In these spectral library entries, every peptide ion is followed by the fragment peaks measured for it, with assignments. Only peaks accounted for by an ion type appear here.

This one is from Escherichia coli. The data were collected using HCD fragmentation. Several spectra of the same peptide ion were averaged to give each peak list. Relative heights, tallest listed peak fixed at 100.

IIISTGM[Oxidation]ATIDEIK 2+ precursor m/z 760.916
(147.113 11) y1
(199.181 100) a2
(227.176 97) b2
(260.198 9) y2
(504.270 14) y4
(718.401 11) y6
(789.439 16) y7
(929.495 16) y9-CH4SO
(993.495 22) y9
(1030.541 10) y10-CH4SO
(1094.544 17) y10
(1117.576 29) y11-CH4SO
(1181.574 41) y11
(1230.664 19) y12-CH4SO
(1294.660 25) y12
How sure: almost certain

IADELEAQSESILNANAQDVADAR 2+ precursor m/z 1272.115
(175.119 19) y1
(185.129 5) b2
(245.077 14) int. DE
(246.156 100) y2
(300.156 12) b3
(314.171 8) int. LEA
(316.114 16) int. ADE
(354.168 5) int. ELE-H2O
(358.161 14) int. DEL
(361.183 16) y3
(372.177 5) int. ELE
(401.203 8) a4
(411.187 8) b4-H2O
(429.199 31) b4
(432.221 22) y4
(487.203 7) int. DELE
(514.287 8) a5
(524.273 4) b5-H2O
(531.289 31) y5
(542.283 10) b5
(643.330 8) a6
(646.314 21) y6
(653.315 5) b6-H2O
(671.324 14) b6
(742.363 15) b7
(774.375 15) y7
(845.411 25) y8
(870.420 14) b8
(939.440 5) b9-H2O
(957.452 5) b9
(959.455 34) y9
(1030.492 33) y10
(1127.507 8) y11-NH3
(1144.534 59) y11
(1155.513 11) b11-H2O
(1240.593 8) y12-NH3
(1257.620 67) y12
(1268.594 10) b12-H2O
(1370.700 18) y13
(1457.736 38) y14
(1586.777 19) y15
(1656.782 8) y16-NH3
(1673.811 46) y16
(1784.845 13) y17-NH3
(1801.866 17) y17
(1872.911 23) y18
(2001.951 11) y19
How sure: almost certain

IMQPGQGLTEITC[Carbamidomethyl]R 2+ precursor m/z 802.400
(155.081 6) int. PG
(175.119 20) y1
(217.137 42) a2
(245.132 26) b2
(260.107 16) int. MQ
(335.149 5) y2
(340.162 5) int. PGQG
(373.190 17) b3
(436.196 16) y3
(453.245 4) int. PGQGL
(549.282 10) y4
(607.306 4) y11-H2O²⁺
(607.800 5) y11-NH3²⁺
(616.309 31) y11²⁺
(671.333 24) y12-H2O²⁺
(678.325 11) y5
(779.372 26) y6
(892.460 7) y7
(949.478 32) y8
(1077.540 5) y9
(1134.558 12) y10
(1231.613 100) y11
(1342.646 6) y12-NH3
How sure: almost certain

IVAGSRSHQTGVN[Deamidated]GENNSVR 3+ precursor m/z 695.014
(175.119 15) y1
(185.165 60) a2
(187.071 7) int. GE
(213.159 23) b2
(468.754 10) b9²⁺
(519.281 5) b10²⁺
(538.785 5) b11-H2O²⁺
(547.788 14) b11²⁺
(589.307 5) y5
(597.324 6) b12²⁺
(624.296 7) y18³⁺
(629.294 3) y12-H2O²⁺
(654.838 6) b13²⁺
(657.319 7) y19³⁺
(689.010 6) parent-H2O³⁺
(775.366 40) y7
(808.444 14) b8
(890.393 45) y8
(900.421 17) y17²⁺
(926.934 10) y18-H2O²⁺
(927.430 17) y18-NH3²⁺
(935.940 100) y18²⁺
(976.970 4) y19-NH3²⁺
(985.476 20) y19²⁺
(989.469 6) y9
(1046.483 15) y10
(1147.531 13) y11
How sure: almost certain

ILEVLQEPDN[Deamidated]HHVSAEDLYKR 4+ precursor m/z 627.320
(175.119 28) y1
(185.165 19) int. VL-CO
(199.181 88) a2
(213.087 9) int. PD
(213.160 13) int. VL
(215.139 13) int. LE-CO
(225.124 8) int. LE-H2O
(227.175 62) b2
(230.114 11) int. QE-CO
(242.150 34) int. LQ
(243.133 29) int. LE
(258.108 19) int. QE
(341.218 9) int. VLQ
(356.218 38) b3
(371.192 15) int. LQE
(427.291 8) a4
(455.286 18) b4
(465.172 11) int. PDN[Deamidated]H
(466.277 10) y3
(561.268 22) y14³⁺
(579.363 19) y4
(602.229 8) int. PDN[Deamidated]HH
(609.317 20) y10²⁺
(677.846 50) y11²⁺
(694.387 13) y5
(701.295 7) int. PDN[Deamidated]HHV
(726.353 8) y12-H2O²⁺
(735.358 27) y12²⁺
(792.872 10) y13²⁺
(823.427 11) y6
(832.391 30) y14-H2O²⁺
(841.399 100) y14²⁺
(894.465 14) y7
(896.915 34) y15-H2O²⁺
(905.920 23) y15²⁺
(960.944 11) y16-H2O²⁺
(961.437 31) y16-NH3²⁺
(969.949 12) y16²⁺
(981.499 50) y8
(1026.492 16) y17²⁺
(1080.566 26) y9
(1217.626 21) y10
(1354.685 8) y11
How sure: almost certain

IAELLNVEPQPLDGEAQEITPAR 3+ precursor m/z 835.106
(175.120 37) y1
(183.150 45) int. PL-CO
(185.130 28) b2
(197.130 16) int. IT-H2O
(211.145 30) int. PL
(214.120 14) y4-NH3²⁺
(215.140 28) int. IT
(227.103 11) int. EP
(228.135 15) int. LN
(314.172 56) b3
(343.164 23) int. NVE
(343.209 100) y3
(383.194 13) int. PLDG
(409.248 16) b4-H2O
(427.257 43) b4
(444.258 98) y4
(512.234 25) int. PLDGE
(540.342 19) b5
(557.343 63) y5
(583.274 16) int. PLDGEA
(637.360 18) b6-NH3
(654.388 18) b6
(686.385 78) y6
(698.859 49) y13²⁺
(736.426 25) b7-NH3
(753.453 32) b7
(814.444 61) y7
(865.469 15) b8-NH3
(882.495 36) b8
(885.483 65) y8
(1014.529 17) y9
(1071.545 71) y10
(1107.611 24) b10
(1186.574 100) y11
(1299.656 13) y12
(1396.712 99) y13
How sure: almost certain